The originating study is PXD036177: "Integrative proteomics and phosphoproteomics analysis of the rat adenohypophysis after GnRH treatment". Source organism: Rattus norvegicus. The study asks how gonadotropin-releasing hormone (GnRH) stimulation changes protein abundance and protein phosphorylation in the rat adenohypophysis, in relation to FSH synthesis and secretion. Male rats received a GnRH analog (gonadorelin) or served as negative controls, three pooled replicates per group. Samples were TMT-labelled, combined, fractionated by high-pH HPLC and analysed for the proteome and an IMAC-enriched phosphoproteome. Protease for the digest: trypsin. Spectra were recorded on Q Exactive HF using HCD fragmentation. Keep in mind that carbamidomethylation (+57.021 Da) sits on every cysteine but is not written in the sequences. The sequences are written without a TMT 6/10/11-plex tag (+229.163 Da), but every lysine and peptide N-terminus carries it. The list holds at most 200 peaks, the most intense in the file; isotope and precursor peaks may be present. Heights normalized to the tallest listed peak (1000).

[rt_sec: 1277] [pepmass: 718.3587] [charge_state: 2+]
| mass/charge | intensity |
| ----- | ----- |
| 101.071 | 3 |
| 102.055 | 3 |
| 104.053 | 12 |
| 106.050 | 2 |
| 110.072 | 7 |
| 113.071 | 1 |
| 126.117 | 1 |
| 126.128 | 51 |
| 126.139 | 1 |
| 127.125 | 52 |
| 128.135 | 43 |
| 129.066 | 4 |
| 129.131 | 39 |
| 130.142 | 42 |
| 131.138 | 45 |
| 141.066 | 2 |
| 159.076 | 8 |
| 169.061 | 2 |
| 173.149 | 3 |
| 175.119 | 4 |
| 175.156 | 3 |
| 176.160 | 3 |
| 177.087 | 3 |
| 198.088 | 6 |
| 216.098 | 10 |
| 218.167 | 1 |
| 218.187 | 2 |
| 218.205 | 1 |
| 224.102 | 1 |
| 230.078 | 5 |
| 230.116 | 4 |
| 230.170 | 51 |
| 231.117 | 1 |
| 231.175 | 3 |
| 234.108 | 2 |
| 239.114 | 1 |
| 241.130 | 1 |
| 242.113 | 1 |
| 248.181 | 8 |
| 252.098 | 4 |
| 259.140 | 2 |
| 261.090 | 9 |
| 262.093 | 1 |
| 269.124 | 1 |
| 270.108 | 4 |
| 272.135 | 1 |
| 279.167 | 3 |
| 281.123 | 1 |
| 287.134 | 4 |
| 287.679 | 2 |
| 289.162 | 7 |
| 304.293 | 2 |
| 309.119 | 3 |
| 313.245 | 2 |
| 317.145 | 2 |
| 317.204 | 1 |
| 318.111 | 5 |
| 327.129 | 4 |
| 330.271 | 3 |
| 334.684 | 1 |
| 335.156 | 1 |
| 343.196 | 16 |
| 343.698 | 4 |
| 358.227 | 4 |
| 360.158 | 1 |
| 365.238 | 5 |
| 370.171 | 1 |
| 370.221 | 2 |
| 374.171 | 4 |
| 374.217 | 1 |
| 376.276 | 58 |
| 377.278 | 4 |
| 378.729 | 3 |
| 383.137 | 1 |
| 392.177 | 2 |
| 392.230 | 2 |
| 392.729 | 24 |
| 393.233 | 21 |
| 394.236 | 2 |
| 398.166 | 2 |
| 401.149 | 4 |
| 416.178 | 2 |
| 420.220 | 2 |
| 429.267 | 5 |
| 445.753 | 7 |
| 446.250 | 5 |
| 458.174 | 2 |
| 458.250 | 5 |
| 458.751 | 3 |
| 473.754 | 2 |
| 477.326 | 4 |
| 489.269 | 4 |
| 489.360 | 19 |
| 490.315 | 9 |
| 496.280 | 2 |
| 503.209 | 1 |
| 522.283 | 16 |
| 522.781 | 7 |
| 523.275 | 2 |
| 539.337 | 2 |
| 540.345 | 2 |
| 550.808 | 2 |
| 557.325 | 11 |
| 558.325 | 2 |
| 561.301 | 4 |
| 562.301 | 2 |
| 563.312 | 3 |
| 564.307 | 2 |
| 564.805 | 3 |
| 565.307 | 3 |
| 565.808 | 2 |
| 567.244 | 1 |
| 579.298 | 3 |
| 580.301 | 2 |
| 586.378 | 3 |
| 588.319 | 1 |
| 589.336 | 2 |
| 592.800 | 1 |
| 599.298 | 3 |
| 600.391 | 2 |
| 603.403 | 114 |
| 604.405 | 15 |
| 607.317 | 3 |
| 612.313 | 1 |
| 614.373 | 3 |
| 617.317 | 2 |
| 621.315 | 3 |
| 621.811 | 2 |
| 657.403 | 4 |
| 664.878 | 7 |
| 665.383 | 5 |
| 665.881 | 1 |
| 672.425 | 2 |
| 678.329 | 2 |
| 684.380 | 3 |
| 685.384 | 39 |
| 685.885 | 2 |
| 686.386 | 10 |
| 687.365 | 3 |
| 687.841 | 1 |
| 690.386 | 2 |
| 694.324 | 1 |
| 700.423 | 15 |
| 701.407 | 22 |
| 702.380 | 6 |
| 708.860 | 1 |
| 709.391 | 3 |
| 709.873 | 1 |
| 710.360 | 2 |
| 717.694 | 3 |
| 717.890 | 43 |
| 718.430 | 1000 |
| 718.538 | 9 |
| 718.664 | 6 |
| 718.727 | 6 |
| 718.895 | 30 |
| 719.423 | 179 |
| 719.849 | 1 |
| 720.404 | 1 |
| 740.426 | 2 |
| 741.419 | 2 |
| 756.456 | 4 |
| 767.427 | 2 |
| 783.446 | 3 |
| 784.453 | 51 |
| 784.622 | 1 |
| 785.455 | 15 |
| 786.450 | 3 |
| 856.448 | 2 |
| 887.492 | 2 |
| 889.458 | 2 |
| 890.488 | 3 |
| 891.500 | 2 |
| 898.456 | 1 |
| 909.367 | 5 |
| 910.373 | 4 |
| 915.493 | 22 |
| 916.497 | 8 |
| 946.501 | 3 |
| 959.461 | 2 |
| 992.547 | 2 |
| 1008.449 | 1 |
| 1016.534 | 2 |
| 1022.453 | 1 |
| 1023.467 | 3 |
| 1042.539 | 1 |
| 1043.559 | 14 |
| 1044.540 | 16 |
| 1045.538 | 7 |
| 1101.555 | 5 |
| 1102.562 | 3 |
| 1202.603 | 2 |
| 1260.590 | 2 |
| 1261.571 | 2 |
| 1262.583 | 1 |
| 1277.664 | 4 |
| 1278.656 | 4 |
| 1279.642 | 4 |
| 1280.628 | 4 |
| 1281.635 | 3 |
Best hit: QAQQVMEGTGAS - secure
Modified residues: only the fixed ones
Error: +3.7 ppm
Intensity explained: 23%
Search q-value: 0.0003
Protein: CCR4-NOT transcription complex, subunit 1 (Cnot1, G3V7M0)
Location: 2365-2376
Precursor neutral mass: 1434.703 Da
Order not shown by the fragments: none
Ions assigned:
  101.071 imm. Q
  102.055 imm. E
  104.053 imm. M
  106.050 y1
  126.117 reporter
  126.128 reporter
  127.125 reporter
  128.135 reporter
  129.131 reporter
  130.142 reporter
  131.138 reporter
  159.076 y2-H2O
  177.087 y2
  216.098 y3-H2O
  230.170 cleaved tag
  231.175 cleaved tag 13C
  234.108 y3
  287.134 internal-GTGA
  317.145 y4-H2O
  318.111 internal-MEG
  335.156 y4
  358.227 b1
  360.158 internal-VME
  374.171 y5-H2O
  392.177 y5
  429.267 b2
  503.209 y6-H2O
  557.325 b3
  558.325 b3 13C
  685.384 b4
  686.386 b4 13C
  756.456 a5
  767.427 b5-NH3
  784.453 b5
  785.455 b5 13C
  887.492 a6
  915.493 b6
  916.497 b6 13C
  1016.534 a7
  1044.540 b7
  1045.538 b7 13C
  1101.555 b8
  1102.562 b8 13C
  1202.603 b9